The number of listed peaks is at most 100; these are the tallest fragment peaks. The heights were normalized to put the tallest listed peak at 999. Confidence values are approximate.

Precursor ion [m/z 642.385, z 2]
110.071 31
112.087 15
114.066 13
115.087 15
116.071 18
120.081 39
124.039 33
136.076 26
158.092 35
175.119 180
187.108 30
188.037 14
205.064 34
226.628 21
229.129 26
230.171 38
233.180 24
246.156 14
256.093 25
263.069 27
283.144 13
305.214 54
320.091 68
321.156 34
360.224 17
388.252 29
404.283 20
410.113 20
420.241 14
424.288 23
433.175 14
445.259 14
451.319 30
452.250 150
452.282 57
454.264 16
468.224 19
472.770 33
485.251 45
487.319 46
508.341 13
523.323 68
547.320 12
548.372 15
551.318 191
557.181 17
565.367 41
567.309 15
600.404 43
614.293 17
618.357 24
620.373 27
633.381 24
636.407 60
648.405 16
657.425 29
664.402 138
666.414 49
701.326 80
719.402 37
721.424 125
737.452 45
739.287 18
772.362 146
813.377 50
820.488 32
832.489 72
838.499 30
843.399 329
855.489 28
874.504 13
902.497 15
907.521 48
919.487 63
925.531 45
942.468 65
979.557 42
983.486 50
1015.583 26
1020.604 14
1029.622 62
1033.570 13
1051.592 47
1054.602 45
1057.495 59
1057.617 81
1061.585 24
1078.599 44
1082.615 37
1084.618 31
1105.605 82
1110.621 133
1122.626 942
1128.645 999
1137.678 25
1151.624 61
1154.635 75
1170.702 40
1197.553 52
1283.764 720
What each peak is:
175.119,y1 +R
246.156,y2 +A
547.320,y5 +TSL
618.357,y6 +A
719.402,y7 +T
832.489,y8 +L
452.282,b1 +(+304.21)-F
565.367,b2 +L
666.414,b3 +T
737.452,b4 +A
838.499,b5 +T
925.531,b6 +S
158.092,y1-NH3
229.129,y2-NH3
648.405,b3-H2O
820.488,b5-H2O
907.521,b6-H2O
1020.604,b7-H2O
424.288,a1
633.381,precursor-H2O^2
1283.764,precursor
112.087,immonium R-NH3
120.081,immonium F
305.214,intact tag
Best hit: (+304.21)-FLTATSLAR - fairly high, 90%
Modifications: a TMTpro tag on the N-terminus | Formula: C52[13C]7H99N13[15N]2O16 | Bond coverage: 8 of 8 | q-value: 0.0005 | Protein's organism: Rattus norvegicus | Residues the ladder does not order: none

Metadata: Species sampled: Rattus norvegicus. Recorded for this sample: material: hippocampus; time: young adult (8 weeks old at start); tmt mix: ethanol gavage and water gavage rats; fraction: 20. Protease used: trypsin. These spectra were measured on Q Exactive HF.